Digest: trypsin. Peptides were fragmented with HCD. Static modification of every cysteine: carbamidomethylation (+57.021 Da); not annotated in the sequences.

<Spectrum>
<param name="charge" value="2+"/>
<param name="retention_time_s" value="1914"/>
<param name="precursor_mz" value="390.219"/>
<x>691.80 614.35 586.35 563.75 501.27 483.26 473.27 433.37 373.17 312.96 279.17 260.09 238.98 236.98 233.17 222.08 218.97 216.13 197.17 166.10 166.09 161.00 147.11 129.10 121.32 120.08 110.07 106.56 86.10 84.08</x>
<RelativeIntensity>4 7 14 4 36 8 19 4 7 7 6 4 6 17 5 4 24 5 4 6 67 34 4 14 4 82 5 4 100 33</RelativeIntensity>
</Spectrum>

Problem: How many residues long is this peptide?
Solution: It contains 7 residues.

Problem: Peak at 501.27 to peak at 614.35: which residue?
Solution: A gap of 113.08 fits leucine or isoleucine (L/I), residue mass 113.08.

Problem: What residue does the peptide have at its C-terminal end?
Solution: F, phenylalanine.

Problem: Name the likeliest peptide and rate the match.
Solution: KSDGIIF [very likely, 90%]

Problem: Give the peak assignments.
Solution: 84.08 = immonium K-NH3, 86.10 = immonium L/I, 120.08 = immonium F, 166.09 = y1, 216.13 = b2, 260.09 = internal SDG, 279.17 = y2, 373.17 = internal SDGI, 473.27 = a5, 483.26 = b5-H2O, 501.27 = b5, 586.35 = a6, 614.35 = b6

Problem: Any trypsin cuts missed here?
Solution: Missed cleavages: 1; C-terminal to K1.